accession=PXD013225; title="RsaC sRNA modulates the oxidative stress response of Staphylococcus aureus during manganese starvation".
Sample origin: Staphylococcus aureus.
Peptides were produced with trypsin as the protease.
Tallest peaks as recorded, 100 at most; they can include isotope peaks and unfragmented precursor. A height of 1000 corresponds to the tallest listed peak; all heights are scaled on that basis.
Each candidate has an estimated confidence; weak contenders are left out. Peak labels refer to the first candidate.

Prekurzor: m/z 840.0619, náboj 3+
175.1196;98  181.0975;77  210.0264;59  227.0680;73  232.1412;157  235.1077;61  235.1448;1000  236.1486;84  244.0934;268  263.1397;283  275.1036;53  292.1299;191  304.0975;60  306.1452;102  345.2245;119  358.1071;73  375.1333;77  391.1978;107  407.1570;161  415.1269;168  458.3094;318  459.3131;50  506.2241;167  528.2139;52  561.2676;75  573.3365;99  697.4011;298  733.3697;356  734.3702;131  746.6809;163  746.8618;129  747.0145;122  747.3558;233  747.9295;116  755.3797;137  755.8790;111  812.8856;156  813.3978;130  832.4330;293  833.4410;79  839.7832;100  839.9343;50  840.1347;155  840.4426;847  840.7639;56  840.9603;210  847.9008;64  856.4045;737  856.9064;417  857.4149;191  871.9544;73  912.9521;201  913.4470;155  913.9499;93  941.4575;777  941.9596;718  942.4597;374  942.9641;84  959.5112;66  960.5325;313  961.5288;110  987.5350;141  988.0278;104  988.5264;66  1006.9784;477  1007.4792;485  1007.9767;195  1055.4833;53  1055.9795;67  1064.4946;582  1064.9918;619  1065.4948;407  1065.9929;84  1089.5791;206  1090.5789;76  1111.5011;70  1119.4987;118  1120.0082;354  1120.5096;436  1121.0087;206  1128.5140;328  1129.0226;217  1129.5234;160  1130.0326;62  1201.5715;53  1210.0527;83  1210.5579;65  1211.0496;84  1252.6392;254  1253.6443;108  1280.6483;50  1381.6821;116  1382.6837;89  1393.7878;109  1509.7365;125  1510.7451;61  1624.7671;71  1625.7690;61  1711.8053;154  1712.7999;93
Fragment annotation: 175.1196 is y(1) | 232.1412 is y(2) | 345.2245 is y(3) | 458.3094 is y(4) | 573.3365 is y(5) | 733.3697 is y(6) | 832.4330 is y(7) | 960.5325 is y(8) | 1089.5791 is y(9) | 1252.6392 is y(10) | 1381.6821 is y(11) | 1509.7365 is y(12) | 755.3797 is y(12)^2 | 1624.7671 is y(13) | 812.8856 is y(13)^2 | 1711.8053 is y(14) | 856.4045 is y(14)^2 | 912.9521 is y(15)^2 | 941.4575 is y(16)^2 | 1006.9784 is y(17)^2 | 1064.4946 is y(18)^2 | 1128.5140 is y(19)^2 | 1210.0527 is y(20)^2 | 263.1397 is b(2) | 391.1978 is b(3) | 506.2241 is b(4) | 746.8618 is y(12)-NH3^2 | 847.9008 is y(14)-NH3^2 | 1055.4833 is y(18)-H2O^2 | 1120.0082 is y(19)-NH3^2 | 235.1448 is a(2) | 244.0934 is internal-QD | 292.1299 is internal-YQ | 304.0975 is internal-DMG | 375.1333 is internal-QDM | 407.1570 is internal-YQD | 236.1486 is a(2) isotope | 459.3131 is y(4) isotope | 734.3702 is y(6) isotope | 755.8790 is y(12)^2 isotope | 833.4410 is y(7) isotope | 856.9064 is y(14)^2 isotope | 857.4149 is y(14)^2 2nd isotope | 913.4470 is y(15)^2 isotope | 913.9499 is y(15)^2 2nd isotope | 941.9596 is y(16)^2 isotope | 942.4597 is y(16)^2 2nd isotope | 942.9641 is y(16)^2 3rd isotope | 961.5288 is y(8) isotope | 1007.4792 is y(17)^2 isotope | 1007.9767 is y(17)^2 2nd isotope | 1055.9795 is y(18)-H2O^2 isotope | 1064.9918 is y(18)^2 isotope | 1065.4948 is y(18)^2 2nd isotope | 1065.9929 is y(18)^2 3rd isotope | 1090.5789 is y(9) isotope | 1120.5096 is y(19)-NH3^2 isotope | 1121.0087 is y(19)-NH3^2 2nd isotope | 1129.0226 is y(19)^2 isotope | 1129.5234 is y(19)^2 2nd isotope | 1130.0326 is y(19)^2 3rd isotope | 1210.5579 is y(20)^2 isotope | 1211.0496 is y(20)^2 2nd isotope | 1253.6443 is y(10) isotope | 1382.6837 is y(11) isotope | 1510.7451 is y(12) isotope | 1625.7690 is y(13) isotope | 1712.7999 is y(14) isotope
Peptide candidates:
1. VYQDMGLSDQEYEKVC[Carbamidomethyl]DILGR | 99%
Mods: carbamidomethylation on C16
Error: +4.9 ppm
Cleavages seen: 20 of 20
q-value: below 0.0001
Taxon: Staphylococcus aureus
Precursor neutral mass: 2517.164 Da
Order not shown by the fragments: none